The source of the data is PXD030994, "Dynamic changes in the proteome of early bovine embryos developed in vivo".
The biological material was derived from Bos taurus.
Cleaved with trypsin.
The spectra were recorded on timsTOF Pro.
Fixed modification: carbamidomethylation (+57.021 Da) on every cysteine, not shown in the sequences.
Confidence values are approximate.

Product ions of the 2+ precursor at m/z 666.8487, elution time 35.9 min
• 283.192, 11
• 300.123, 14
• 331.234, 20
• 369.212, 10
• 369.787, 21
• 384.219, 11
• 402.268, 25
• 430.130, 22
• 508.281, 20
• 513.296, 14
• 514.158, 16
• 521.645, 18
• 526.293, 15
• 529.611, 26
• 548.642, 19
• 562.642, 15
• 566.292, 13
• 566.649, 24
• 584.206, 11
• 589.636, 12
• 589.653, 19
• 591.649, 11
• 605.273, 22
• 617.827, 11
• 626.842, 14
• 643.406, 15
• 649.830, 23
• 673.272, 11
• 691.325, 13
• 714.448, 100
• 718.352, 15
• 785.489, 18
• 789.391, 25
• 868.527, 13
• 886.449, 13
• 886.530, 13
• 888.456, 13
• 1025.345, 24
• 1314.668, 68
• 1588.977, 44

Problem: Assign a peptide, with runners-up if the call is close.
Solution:
1. QGNM[Oxidation]TAALQAALK, 99%

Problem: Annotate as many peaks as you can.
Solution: 331.234 -> y3 +ALK, 402.268 -> y4 +A, 643.406 -> y6 +LQ, 714.448 -> y7 +A, 785.489 -> y8 +A, 886.530 -> y9 +T, 513.296 -> y5-NH3, 868.527 -> y9-H2O, 508.281 -> y10-H2O 2+, 673.272 -> b7-NH3, 384.219 -> int AALQ

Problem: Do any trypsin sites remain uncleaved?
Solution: Count: 0.

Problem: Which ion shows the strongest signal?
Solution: That peak, m/z 714.448, is y7: the last 7 residues (ALQAALK), charge 1+.